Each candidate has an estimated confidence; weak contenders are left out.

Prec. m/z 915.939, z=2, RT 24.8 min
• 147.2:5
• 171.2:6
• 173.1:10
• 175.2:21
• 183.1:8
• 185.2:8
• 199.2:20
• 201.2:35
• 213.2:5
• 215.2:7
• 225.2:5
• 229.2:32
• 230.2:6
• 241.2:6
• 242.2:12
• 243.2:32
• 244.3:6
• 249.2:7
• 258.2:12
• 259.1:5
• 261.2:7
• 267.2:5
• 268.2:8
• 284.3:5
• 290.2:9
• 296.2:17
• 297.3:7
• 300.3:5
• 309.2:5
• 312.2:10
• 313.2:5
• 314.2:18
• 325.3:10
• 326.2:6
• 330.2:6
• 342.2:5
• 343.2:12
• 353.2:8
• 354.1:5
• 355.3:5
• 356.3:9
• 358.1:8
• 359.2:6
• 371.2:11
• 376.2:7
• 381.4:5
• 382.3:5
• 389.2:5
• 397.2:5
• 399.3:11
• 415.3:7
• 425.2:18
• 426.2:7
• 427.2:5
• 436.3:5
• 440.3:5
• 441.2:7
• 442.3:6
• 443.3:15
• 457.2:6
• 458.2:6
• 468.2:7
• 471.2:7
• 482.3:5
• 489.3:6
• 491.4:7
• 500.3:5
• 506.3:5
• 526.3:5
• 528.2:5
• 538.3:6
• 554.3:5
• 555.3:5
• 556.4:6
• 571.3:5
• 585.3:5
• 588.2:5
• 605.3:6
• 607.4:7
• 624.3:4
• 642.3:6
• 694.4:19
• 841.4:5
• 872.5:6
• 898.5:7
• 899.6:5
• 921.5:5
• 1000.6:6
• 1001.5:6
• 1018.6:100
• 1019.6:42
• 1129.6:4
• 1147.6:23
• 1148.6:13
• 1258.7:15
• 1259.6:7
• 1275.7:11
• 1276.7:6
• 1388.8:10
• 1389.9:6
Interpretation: EALELQEPGAVSTSEDR
Certainty: high, 99%
PTMs: none; Elemental formula: C75H123N21O32; Intensity explained: 47%; Cleavages seen: 12 of 16; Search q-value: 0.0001; Protein: Dynein heavy chain, cytoplasmic (LOC725068, A0A7M7L8C8); Residues the ladder does not order: E1-A2, G9-V11, S14-E15
Peak labels: y1 = 175.2 | y2 = 290.2 | y4 = 506.3 | y5 = 607.4 | y6 = 694.4 | y9 = 921.5 | y10 = 1018.6 | y11 = 1147.6 | y12 = 1275.7 | y13 = 1388.8 | b2 = 201.2 | b3 = 314.2 | b4 = 443.3 | b5 = 556.4 | y4-NH3 = 489.3 | y10-H2O = 1000.6 | y11-H2O = 1129.6 | y12-NH3 = 1258.7 | b2-H2O = 183.1 | b3-H2O = 296.2 | b4-H2O = 425.2 | b5-H2O = 538.3 | a2 = 173.1 | a4 = 415.3 | b4-H2O iso1 = 426.2 | y10 iso1 = 1019.6 | y11 iso1 = 1148.6 | y12-NH3 iso1 = 1259.6 | y12 iso1 = 1276.7 | y13 iso1 = 1389.9

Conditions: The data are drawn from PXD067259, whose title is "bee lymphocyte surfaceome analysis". The analysed material came from Apis mellifera. The sample: material: hemocytes; extract: cell-surface tryptic shaving peptides. Protease used: trypsin. The measurements used Orbitrap Exploris 240 as the mass spectrometer and HCD for fragmentation. The fragment scans are low resolution (about ±0.5 m/z).